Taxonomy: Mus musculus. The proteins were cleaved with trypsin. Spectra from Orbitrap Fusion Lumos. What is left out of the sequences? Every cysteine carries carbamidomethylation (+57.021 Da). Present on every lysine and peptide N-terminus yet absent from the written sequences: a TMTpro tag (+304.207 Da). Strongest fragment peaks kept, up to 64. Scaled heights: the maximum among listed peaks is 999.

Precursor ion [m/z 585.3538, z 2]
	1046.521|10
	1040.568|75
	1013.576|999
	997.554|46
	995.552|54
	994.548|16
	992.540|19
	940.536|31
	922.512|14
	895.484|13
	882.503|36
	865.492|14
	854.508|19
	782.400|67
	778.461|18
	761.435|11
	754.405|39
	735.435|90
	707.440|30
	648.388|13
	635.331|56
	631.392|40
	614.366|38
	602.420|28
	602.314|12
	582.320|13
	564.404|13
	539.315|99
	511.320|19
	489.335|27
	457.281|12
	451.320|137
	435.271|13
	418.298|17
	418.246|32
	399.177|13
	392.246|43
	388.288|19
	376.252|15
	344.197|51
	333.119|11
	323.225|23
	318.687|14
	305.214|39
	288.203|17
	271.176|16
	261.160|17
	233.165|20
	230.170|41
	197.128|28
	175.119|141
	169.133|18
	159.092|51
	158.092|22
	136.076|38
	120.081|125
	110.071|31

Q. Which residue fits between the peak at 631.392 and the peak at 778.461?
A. The difference is 147.069, which corresponds to phenylalanine (F), residue mass 147.068.

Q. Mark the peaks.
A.
- y1 +R, 175.119
- y2 +L, 288.203
- y3 +F, 435.271
- y5 +PV, 631.392
- y6 +F, 778.461
- b1 +S, 392.246
- b2 +F, 539.315
- b4 +PV, 735.435
- b5 +F, 882.503
- y1-NH3, 158.092
- y2-NH3, 271.176
- y3-NH3, 418.246
- y5-NH3, 614.366
- y6-NH3, 761.435
- a2, 511.320
- a4, 707.440
- a5, 854.508
- int(FPV), 344.197
- int(PVFL), 457.281
- imm. F, 120.081
- cleaved tag, 305.214

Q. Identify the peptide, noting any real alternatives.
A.
* SFPVFLR	99%

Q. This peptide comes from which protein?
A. Transient receptor potential cation channel subfamily V member 4 (Trpv4, Q9EPK8), residues 747 to 753.

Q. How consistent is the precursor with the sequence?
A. Referenced to the computed m/z of 585.3537, the error is +0.1 ppm.

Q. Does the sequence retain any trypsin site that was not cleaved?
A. Zero missed sites.